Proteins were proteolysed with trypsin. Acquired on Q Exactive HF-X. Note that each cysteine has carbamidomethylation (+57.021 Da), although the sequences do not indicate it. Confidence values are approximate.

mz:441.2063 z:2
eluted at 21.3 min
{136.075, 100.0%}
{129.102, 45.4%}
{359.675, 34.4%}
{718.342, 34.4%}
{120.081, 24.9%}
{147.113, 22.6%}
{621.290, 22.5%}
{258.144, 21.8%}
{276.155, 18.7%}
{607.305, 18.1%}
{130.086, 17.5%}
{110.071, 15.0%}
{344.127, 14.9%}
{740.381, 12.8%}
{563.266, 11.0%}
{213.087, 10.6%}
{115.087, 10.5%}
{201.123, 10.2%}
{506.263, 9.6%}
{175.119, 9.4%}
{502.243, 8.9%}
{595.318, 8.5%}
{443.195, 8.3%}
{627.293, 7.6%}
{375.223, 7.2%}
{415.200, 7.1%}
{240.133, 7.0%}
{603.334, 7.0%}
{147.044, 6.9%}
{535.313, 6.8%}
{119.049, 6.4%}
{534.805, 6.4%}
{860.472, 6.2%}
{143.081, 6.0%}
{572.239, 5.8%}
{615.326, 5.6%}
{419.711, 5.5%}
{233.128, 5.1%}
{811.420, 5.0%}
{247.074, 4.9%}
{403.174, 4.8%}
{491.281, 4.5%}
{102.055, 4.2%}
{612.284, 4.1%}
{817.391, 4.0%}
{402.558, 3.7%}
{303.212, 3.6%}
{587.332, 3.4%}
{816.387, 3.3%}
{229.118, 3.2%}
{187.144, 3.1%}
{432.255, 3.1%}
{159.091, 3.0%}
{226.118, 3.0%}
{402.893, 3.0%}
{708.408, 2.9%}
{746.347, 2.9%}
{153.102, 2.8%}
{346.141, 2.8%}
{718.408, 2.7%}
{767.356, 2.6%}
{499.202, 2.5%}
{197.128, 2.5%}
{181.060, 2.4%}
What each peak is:
136.075	imm. Y
129.102	y1-H2O
359.675	y6^2
718.342	y6
147.113	y1
621.290	y5
258.144	y2-H2O
276.155	y2
130.086	y1-NH3
344.127	internal PDM
213.087	internal PD
201.123	internal VE-CO
506.263	y4
443.195	internal PDMV
375.223	y3
572.239	internal PDMVE
233.128	a2
247.074	internal DM
102.055	imm. E
229.118	internal VE
346.141	internal DMV
Candidates, best first: {"YPDMVEK": 0.99}
Modifications: none | Calculated mass: 880.4001 Da | Error: -2.3 ppm | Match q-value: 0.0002 | Measured neutral mass: 880.398 Da | Order taken from the database: none
Looks chimeric with: AAITSYEK (2+), giving b2 143.081, b6 607.305, y5 627.293, y6 740.381, y7 811.420